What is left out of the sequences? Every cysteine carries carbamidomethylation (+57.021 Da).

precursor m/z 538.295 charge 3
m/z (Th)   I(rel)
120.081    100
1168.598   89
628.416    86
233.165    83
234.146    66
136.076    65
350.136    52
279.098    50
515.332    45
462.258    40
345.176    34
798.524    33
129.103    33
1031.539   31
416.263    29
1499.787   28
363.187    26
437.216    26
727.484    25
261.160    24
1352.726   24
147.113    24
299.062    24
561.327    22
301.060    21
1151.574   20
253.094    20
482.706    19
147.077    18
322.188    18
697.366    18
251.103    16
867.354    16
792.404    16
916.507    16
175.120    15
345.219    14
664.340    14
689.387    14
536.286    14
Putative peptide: LFALHDVQQVVESK (0.99)
Molecular formula: C73H117N19O22
Explained intensity: 57%
Backbone bonds with an ion: 11 of 13
Order not shown by the fragments: A3-L4, V7-Q8
Fragment matches:
y1	147.113
y2	234.146
y3	363.187
y4	462.258
y5	561.327
y6	689.387
y8	916.507
y9	1031.539
y10	1168.598
y12	1352.726
y13	1499.787
b2	261.160
b6	697.366
y1-H2O	129.103
y3-H2O	345.176
y10-NH3	1151.574
a2	233.165
int. HD	253.094
int. ALH	322.188
int. ALHD	437.216
imm(F)	120.081

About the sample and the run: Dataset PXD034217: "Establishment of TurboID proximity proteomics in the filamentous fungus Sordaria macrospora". Species: Sordaria macrospora. Recorded for this sample: material: mycelium; medium: Sordaria Westergaard's medium with 50 nM biotin and 40 mg/L arginine; time: 4 days growth; treatment: biotin boost 10 µM, 30 min; extract: biotin affinity purification (Strep-Tactin). Cleavage enzyme: trypsin. Spectrometer: Q Exactive HF. Where isotope peaks gave a fragment's charge, it was converted to its singly charged m/z.